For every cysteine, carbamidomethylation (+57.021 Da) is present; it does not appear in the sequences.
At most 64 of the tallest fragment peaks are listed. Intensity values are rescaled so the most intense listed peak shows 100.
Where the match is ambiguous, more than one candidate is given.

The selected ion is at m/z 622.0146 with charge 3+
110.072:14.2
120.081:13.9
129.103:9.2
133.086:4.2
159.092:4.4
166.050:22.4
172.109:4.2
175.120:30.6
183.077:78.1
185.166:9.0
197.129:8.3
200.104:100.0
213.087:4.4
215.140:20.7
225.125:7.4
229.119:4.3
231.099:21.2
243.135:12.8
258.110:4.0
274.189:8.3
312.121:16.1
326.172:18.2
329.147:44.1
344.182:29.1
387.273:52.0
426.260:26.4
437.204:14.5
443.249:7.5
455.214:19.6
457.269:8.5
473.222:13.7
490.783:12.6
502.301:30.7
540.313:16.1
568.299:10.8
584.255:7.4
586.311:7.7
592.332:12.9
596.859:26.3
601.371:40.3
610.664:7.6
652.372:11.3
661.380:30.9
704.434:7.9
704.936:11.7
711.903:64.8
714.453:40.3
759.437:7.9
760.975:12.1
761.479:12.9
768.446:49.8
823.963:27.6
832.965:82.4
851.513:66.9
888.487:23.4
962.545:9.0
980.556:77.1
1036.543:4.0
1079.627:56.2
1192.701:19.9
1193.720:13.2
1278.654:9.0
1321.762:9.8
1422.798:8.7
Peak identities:
110.072: immonium H
172.109: a2
175.120: y1
183.077: b2-NH3
197.129: LT-H2O internal
200.104: b2
213.087: TE-H2O internal
215.140: LT internal
225.125: EL-H2O internal
229.119: VE internal
231.099: TE internal
243.135: EL internal
258.110: QE internal
274.189: y2
312.121: b3-NH3
326.172: ELT-H2O internal
329.147: b3
344.182: ELT internal
387.273: y3
426.260: y7^2+
443.249: TELV internal
457.269: LTEL internal
490.783: y8^2+
502.301: y4
540.313: y9^2+
596.859: y10^2+
601.371: y5
652.372: y11-H2O^2+
661.380: y11^2+
711.903: y12^2+
714.453: y6
759.437: y13-H2O^2+
768.446: y13^2+
823.963: y14-H2O^2+
832.965: y14^2+
851.513: y7
888.487: y15-NH3^2+
962.545: y8-H2O
980.556: y8
1079.627: y9
1192.701: y10
1321.762: y11
1422.798: y12
Best hit: AQELTELVEHLVDIVR (99%)
Elemental formula: C82H138N22O27
Precursor mass error: +6.3 ppm
Explained intensity: 84%
Bonds covered: 14 of 15

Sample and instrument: Organism: Homo sapiens. Fragmentation mode: HCD.